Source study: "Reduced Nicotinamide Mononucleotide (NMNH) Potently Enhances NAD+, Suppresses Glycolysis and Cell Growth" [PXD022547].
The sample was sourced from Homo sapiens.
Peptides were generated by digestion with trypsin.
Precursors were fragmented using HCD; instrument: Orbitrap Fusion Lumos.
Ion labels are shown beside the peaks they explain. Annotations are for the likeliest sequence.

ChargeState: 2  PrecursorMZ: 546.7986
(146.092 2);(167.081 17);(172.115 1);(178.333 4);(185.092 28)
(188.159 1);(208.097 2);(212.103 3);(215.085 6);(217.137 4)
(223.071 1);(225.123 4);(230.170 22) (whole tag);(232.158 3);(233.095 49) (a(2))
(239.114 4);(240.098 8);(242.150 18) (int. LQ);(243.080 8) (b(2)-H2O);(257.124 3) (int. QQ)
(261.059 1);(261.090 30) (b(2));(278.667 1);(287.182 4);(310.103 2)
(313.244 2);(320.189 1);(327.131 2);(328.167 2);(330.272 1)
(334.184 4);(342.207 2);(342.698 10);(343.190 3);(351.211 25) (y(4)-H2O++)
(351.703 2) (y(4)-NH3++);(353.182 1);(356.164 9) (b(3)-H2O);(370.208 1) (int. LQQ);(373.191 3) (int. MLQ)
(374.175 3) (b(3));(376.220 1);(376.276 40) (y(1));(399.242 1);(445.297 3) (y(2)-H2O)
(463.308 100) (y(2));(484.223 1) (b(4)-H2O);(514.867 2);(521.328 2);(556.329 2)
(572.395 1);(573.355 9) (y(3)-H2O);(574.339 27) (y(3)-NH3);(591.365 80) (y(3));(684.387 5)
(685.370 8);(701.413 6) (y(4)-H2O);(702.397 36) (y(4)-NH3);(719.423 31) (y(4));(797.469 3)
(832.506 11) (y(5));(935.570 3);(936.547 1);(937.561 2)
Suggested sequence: EMLQQSK(+229.16) [confident]
Modified residues: a TMT 6/10/11-plex tag on K7
Molecular formula: C43[13C]4H82N11[15N]O15S
Calculated monoisotopic mass: 1091.5848 Da
Precursor mass error: -2.0 ppm
Share of listed intensity explained: 77%
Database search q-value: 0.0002
Observed mass: 1091.583 Da